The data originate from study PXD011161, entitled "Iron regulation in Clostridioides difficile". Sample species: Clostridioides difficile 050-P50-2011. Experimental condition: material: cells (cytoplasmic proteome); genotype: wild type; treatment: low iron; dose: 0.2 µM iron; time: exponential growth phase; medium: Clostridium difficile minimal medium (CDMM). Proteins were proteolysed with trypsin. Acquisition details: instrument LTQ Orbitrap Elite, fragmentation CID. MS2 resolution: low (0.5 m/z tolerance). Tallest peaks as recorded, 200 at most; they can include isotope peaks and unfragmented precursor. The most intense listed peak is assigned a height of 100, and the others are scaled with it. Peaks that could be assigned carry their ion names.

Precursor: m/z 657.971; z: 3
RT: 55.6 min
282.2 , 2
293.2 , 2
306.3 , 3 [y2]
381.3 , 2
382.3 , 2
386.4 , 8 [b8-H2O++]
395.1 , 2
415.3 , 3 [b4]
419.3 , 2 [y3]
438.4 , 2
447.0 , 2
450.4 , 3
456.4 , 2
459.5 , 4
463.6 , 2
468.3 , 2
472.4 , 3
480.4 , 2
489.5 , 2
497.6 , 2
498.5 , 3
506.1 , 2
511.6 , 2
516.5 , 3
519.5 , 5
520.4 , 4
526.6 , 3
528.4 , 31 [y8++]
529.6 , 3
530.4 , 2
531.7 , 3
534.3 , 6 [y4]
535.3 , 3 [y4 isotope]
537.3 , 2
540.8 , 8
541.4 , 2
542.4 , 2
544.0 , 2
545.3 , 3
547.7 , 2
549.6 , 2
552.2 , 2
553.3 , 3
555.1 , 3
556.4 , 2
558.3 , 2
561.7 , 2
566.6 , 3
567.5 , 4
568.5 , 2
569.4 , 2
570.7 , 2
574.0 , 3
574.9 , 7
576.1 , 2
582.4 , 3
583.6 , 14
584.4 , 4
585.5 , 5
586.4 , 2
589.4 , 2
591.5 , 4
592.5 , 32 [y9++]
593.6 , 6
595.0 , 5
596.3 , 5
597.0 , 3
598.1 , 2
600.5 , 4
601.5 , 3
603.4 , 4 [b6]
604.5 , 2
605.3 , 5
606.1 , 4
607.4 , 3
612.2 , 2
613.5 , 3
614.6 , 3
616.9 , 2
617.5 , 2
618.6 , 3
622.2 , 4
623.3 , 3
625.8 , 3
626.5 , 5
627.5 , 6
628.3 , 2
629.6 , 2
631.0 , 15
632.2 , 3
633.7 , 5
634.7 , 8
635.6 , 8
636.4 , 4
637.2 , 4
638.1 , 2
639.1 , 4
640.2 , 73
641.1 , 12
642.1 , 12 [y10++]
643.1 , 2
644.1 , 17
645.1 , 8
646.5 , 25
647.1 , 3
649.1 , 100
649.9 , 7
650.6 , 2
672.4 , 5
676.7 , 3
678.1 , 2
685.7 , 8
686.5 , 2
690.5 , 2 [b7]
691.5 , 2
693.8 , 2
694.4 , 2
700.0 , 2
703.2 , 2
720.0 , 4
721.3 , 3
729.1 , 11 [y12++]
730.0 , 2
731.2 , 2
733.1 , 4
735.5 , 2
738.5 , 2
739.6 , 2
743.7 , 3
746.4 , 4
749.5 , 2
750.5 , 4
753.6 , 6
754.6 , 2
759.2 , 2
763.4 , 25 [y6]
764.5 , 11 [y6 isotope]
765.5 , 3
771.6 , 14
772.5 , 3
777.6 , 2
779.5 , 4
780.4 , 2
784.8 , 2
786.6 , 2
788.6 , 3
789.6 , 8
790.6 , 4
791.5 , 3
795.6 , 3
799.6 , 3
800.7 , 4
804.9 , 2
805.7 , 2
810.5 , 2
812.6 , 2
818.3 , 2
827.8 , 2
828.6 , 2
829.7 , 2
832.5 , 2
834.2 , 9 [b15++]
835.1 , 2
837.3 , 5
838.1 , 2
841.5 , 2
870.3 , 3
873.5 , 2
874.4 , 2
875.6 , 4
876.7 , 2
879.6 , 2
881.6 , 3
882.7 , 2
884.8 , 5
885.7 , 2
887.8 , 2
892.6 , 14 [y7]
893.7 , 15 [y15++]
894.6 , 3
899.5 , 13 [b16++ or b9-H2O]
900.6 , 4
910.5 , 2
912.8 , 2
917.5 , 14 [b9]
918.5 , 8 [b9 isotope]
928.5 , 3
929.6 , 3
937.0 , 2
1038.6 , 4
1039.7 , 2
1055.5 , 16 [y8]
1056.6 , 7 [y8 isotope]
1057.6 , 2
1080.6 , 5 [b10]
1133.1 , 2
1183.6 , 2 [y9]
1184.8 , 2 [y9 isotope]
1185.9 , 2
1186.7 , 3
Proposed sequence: VSIDTSSVQYENDDLMR
Probability correct: 99%
Next best: none close
Calculated monoisotopic mass: 1970.8891 Da; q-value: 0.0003; Residues whose order the peaks leave open: V1-S2, I3-D4, N12-D13, M16-R17